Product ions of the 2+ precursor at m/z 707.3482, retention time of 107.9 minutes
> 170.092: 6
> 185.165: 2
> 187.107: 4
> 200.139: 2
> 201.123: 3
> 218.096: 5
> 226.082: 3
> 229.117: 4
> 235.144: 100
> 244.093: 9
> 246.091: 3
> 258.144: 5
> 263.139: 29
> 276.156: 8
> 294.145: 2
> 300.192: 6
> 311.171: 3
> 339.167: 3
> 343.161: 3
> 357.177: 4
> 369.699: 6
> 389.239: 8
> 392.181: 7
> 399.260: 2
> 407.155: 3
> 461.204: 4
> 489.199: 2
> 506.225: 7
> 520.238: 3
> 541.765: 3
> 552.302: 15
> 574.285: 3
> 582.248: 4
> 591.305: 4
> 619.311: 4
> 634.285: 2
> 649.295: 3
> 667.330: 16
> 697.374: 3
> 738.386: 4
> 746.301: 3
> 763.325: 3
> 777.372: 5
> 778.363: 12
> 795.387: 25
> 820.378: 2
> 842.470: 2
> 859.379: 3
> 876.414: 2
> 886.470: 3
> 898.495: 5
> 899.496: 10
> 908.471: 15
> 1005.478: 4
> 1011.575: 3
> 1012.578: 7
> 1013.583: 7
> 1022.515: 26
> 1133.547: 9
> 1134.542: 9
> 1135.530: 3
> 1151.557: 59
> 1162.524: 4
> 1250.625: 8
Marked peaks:
276.156: y2 +EK
389.239: y3 +L
552.302: y4 +Y
667.330: y5 +D
795.387: y6 +Q
908.471: y7 +I
1022.515: y8 +N
1151.557: y9 +E
1250.625: y10 +V
263.139: b2 +YV
392.181: b3 +E
506.225: b4 +N
619.311: b5 +I
258.144: y2-H2O
777.372: y6-H2O
778.363: y6-NH3
1133.547: y9-H2O
489.199: b4-NH3
235.144: a2
201.123: VE-CO internal
226.082: EN-H2O internal
229.117: VE internal
244.093: EN internal
339.167: ENI-H2O internal
343.161: VEN internal
357.177: ENI internal
407.155: QDY internal
520.238: IQDY internal
1134.542: y9-H2O 13C
Possible peptides:
1. YVENIQDYLEK | 99%
Mods: none; Calculated monoisotopic mass: 1412.6824 Da; Error: -0.4 ppm; Explained intensity: 75%; Bond coverage: 9 of 10; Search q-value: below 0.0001; Protein's organism: Aquifex aeolicus

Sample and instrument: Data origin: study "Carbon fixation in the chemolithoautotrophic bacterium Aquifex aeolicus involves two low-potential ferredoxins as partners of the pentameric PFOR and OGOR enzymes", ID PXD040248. Species: Aquifex aeolicus. The sample: strain: VF5; material: cells; medium: SME mineral medium with H2/CO2 and thiosulfate; time: late exponential phase; extract: soluble fraction. Protease for the digest: trypsin. Note that the data were acquired on Q Exactive with HCD fragmentation.